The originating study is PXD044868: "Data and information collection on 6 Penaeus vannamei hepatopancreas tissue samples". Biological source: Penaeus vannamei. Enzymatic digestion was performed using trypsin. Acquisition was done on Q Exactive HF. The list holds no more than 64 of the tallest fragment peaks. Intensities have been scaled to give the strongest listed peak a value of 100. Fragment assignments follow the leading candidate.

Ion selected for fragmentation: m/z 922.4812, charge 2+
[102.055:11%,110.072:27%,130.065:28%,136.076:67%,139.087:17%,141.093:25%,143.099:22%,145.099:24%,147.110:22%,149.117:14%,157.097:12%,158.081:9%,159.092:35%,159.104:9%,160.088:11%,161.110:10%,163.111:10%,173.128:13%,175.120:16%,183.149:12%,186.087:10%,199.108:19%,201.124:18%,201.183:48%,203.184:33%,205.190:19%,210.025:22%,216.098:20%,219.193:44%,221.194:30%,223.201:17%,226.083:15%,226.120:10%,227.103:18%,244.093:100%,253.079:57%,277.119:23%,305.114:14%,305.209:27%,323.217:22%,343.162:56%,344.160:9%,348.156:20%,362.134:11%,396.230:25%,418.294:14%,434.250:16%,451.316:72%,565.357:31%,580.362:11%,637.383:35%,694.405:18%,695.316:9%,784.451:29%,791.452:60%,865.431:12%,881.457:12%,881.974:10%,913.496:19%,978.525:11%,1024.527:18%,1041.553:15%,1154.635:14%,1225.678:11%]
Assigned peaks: b(2) at 244.093, y(1) at 451.316, b(3) at 343.162, y(3) at 637.383, y(4) at 784.451, a(2) at 216.098, internal FEA at 348.156, y(5) at 913.496, y(6)-NH3 at 1024.527, b(2)-H2O at 226.083, y(6) at 1041.553, y(7) at 1154.635, y(8) at 1225.678, y(2) at 580.362, imm. E at 102.055
Leading candidate: NEVFEALQEFGEK[+304.2054], 90%
Elemental formula: C76[13C]7H126N19[15N]O27
Theoretical neutral mass: 1842.9306 Da
Precursor error: +9.3 ppm
Share of listed intensity explained: 30%
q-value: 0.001
Measured neutral mass: 1842.948 Da
Stretches of unproven order: N1-E2, F4-E5